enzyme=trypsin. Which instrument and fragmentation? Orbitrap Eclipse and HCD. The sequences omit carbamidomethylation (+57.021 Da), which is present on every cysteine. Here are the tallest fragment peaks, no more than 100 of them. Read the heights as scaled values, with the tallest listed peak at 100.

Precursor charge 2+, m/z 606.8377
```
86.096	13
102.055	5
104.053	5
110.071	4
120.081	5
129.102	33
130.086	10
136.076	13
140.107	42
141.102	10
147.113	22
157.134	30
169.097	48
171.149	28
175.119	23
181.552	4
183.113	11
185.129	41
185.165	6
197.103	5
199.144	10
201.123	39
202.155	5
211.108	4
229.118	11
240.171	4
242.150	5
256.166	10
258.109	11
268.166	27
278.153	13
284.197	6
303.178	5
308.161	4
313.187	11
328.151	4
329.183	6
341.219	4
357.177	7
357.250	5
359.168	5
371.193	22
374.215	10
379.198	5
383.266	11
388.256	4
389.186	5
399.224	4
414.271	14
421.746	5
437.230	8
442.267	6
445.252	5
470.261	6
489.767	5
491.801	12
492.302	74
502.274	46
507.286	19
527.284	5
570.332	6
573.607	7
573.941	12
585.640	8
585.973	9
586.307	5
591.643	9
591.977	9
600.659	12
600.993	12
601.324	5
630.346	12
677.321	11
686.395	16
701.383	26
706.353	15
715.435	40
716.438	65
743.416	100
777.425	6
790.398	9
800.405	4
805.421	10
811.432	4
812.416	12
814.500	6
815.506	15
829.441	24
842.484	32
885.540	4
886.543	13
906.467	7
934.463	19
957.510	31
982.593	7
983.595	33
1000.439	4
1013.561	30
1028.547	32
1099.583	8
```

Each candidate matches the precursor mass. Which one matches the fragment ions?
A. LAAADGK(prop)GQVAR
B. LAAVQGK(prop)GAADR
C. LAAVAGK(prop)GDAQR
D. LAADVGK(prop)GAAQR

LAADVGK(prop)GAAQR, candidate D.

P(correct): 90%
Marked peaks:
ion	m/z
y7	743.416
y5	502.274
b2	185.129
y10	1028.547
y8	842.484
y9	957.510
a2	157.134
y1	175.119
b4	371.193
y6	686.395
L/I immonium	86.096
internal K(prop)GA	313.187
internal AAD	258.109
y3	374.215
b3	256.166
y11	1099.583
internal AADV	357.177
a5	442.267
b5	470.261
y8++	421.746
y4	445.252
b6	527.284
y2	303.178
internal VGK(prop)	341.219